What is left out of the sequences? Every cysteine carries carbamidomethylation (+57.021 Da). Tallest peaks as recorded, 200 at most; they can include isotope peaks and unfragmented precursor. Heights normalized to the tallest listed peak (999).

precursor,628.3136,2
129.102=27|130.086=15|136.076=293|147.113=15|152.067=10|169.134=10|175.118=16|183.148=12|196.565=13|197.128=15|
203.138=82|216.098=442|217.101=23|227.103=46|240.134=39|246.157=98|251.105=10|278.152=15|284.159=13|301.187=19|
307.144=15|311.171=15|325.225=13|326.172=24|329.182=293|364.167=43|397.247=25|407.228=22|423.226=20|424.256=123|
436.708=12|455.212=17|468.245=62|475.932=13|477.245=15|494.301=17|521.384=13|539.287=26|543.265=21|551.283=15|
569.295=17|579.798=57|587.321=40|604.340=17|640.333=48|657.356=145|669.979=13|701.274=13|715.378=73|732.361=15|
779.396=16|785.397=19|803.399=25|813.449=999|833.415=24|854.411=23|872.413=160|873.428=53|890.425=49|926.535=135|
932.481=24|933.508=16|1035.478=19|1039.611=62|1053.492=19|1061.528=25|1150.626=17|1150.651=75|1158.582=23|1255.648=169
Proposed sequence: APAALDTYSYLA
Chance of being right: 0.99
PTMs: none
Calculated monoisotopic mass: 1254.6132 Da
Intensity explained: 23%
Bond coverage: 8 of 11
Measured neutral mass: 1254.613 Da
Residues whose order the peaks leave open: A1-A3, L11-A12
Peak labels:
136.076	Imm-Y
872.413	b9-H2O
424.256	b5
203.138	y2
468.245	int. PAALD
890.425	b9
640.333	b7
240.134	b3
539.287	b6
803.399	b8
1053.492	b10
785.397	b8-H2O
1035.478	b10-H2O
569.295	int. PAALDT
311.171	b4

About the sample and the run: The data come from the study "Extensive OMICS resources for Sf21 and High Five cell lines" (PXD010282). The study covers Spodoptera frugiperda and Trichoplusia ni. Experimental condition: strain: High Five; material: cells; extract: tryptic peptides, high pH reversed-phase prefractionated; method: MaxQuant Andromeda peak list, HCD FTMS. Protease for the digest: trypsin. Where isotope peaks gave a fragment's charge, it was converted to its singly charged m/z.